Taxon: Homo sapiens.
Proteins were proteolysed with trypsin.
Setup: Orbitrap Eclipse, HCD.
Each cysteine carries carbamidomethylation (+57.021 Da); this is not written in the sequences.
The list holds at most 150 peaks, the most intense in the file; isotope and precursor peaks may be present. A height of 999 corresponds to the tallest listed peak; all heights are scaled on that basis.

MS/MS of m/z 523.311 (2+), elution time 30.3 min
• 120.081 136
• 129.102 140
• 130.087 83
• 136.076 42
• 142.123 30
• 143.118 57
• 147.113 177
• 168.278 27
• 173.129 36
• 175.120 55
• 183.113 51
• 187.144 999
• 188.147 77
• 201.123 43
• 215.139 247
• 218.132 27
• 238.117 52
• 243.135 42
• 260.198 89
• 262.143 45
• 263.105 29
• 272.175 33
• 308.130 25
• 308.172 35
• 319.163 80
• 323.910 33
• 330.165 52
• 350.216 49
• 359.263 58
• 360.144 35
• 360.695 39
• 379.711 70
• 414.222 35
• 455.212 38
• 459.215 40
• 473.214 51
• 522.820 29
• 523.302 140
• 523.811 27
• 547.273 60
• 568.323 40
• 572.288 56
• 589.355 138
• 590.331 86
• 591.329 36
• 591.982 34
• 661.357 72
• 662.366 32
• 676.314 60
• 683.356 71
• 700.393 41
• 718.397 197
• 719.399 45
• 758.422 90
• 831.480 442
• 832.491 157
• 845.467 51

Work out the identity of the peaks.
* 129.102 = y1-H2O
* 130.087 = y1-NH3
* 147.113 = y1
* 187.144 = a2
* 188.147 = a2 M+1
* 215.139 = b2
* 243.135 = internal LE
* 260.198 = y2
* 330.165 = internal TEV
* 359.263 = y3
* 589.355 = y5
* 700.393 = y6-H2O
* 718.397 = y6
* 719.399 = y6 M+1
* 831.480 = y7
* 832.491 = y7 M+1

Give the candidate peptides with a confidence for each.
- TLLETEVIK, probability 0.99

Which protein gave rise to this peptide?
AP-4 complex subunit sigma-1 (AP4S1, Q9Y587), residues 29 to 37.